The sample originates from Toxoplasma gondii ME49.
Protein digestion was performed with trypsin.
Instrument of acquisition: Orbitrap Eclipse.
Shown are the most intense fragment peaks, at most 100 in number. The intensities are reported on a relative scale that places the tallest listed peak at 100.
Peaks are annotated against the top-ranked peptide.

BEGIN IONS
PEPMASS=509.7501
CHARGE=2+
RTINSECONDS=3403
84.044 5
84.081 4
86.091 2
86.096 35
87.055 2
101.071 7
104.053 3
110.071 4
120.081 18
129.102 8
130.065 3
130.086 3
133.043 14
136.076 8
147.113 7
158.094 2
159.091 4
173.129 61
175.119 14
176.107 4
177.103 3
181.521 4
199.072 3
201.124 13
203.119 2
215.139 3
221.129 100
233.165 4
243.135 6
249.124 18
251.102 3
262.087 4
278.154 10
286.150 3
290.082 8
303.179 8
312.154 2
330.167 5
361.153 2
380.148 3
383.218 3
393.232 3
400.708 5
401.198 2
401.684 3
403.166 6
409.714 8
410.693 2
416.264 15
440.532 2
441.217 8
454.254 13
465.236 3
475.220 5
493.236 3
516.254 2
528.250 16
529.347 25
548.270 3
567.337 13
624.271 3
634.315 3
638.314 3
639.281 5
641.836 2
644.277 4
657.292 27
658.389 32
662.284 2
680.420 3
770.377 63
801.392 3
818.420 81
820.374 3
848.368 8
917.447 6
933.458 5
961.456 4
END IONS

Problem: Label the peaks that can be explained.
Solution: 147.11: y1 +K; 278.15: y2 +M; 441.22: y3 +Y; 528.25: y4 +S; 657.29: y5 +E; 770.38: y6 +I; 917.45: y7 +F; 249.12: b2 +TF; 129.10: y1-H2O; 130.09: y1-NH3; 639.28: y5-H2O; 221.13: a2; 215.14: internal IE-CO; 243.14: internal IE; 251.10: internal SY; 312.15: internal IES-H2O; 330.17: internal IES; 380.15: internal ESY; 84.04: imm(E-H2O); 84.08: imm(K-NH3); 86.10: imm(L/I); 104.05: imm(M); 120.08: imm(F); 136.08: imm(Y)

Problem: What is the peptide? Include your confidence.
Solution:
* TFIESYMK (prob. 0.99)
Further peaks fit a co-eluting peptide: SLC(+57.02)ELLQR, charge 2, m/z 509.77; its peaks: 175.12: y1; 201.12: b2; 303.18: y2; 361.15: b3; 416.26: y3; 529.35: y4; 658.39: y5; 818.42: y6